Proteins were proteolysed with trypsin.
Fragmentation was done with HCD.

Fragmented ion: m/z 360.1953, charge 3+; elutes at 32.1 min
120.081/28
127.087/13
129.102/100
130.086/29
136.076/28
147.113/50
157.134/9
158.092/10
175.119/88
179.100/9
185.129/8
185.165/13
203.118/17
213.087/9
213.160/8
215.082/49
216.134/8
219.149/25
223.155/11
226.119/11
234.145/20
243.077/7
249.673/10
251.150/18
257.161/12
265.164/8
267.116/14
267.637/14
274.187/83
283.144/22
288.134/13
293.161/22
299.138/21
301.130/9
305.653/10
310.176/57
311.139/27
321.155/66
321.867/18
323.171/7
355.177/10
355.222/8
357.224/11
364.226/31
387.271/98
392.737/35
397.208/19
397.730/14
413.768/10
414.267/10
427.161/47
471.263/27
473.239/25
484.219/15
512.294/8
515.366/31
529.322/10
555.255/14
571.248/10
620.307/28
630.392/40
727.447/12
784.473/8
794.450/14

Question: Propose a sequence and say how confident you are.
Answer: M[Oxidation]FGPDKLVR (secure)

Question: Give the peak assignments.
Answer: 175.119 = y1, 274.187 = y2, 387.271 = y3, 515.366 = y4, 630.392 = y5, 727.447 = y6, 364.226 = y6(2+), 784.473 = y7, 392.737 = y7(2+), 158.092 = y1-NH3, 257.161 = y2-NH3, 249.673 = y4-NH3(2+), 355.222 = y6-H2O(2+), 288.134 = b3-CH4SO, 267.116 = a2, 120.081 = imm(F)

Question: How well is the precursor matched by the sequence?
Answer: Theoretical m/z 360.1953; mass error 0.0 ppm.

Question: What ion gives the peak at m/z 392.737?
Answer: That peak, m/z 392.737, is y7(2+): the last 7 residues (GPDKLVR), charge 2+.

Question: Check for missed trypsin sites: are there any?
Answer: 1; cleavage was missed after K6.